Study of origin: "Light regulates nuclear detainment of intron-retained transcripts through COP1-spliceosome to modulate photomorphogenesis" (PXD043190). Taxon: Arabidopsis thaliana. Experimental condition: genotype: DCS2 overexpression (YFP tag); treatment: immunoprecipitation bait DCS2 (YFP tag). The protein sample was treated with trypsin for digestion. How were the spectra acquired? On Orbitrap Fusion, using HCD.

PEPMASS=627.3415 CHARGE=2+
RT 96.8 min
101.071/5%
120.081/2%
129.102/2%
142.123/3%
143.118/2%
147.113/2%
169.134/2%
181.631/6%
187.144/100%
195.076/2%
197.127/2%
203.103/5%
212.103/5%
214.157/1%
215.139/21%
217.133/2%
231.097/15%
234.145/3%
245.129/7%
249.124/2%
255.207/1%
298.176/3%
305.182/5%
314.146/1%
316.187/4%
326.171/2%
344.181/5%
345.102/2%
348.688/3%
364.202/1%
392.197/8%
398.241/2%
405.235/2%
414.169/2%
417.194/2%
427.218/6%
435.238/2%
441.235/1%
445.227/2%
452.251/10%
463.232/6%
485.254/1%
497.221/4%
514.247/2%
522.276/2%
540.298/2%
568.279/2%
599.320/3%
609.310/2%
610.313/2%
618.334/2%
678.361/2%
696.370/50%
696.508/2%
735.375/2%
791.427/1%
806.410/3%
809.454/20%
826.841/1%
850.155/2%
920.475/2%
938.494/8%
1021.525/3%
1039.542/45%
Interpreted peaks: [(147.113, "y(1)"), (234.145, "y(2)"), (305.182, "y(3)"), (452.251, "y(4)"), (599.320, "y(5)"), (696.370, "y(6)"), (348.688, "y(6) 2+"), (809.454, "y(7)"), (405.235, "y(7) 2+"), (938.494, "y(8)"), (1039.542, "y(9)"), (215.139, "b(2)"), (316.187, "b(3)"), (445.227, "b(4)"), (129.102, "y(1)-H2O"), (678.361, "y(6)-H2O"), (920.475, "y(8)-H2O"), (1021.525, "y(9)-H2O"), (197.127, "b(2)-H2O"), (298.176, "b(3)-H2O"), (427.218, "b(4)-H2O"), (540.298, "b(5)-H2O"), (187.144, "a(2)"), (618.334, "precursor-H2O 2+"), (203.103, "internal-TE-CO"), (217.133, "internal-PF-CO"), (231.097, "internal-TE"), (245.129, "internal-PF"), (326.171, "internal-ITE-H2O"), (344.181, "internal-ITE"), (392.197, "internal-PFF"), (441.235, "internal-TELP"), (463.232, "internal-PFFA"), (120.081, "Imm-F")]
Interpretation: TITELPFFASK
Confidence: 99%
Modified residues: none | Formula: C60H92N12O17 | Calculated mass: 1252.6703 Da | Precursor error: -1.5 ppm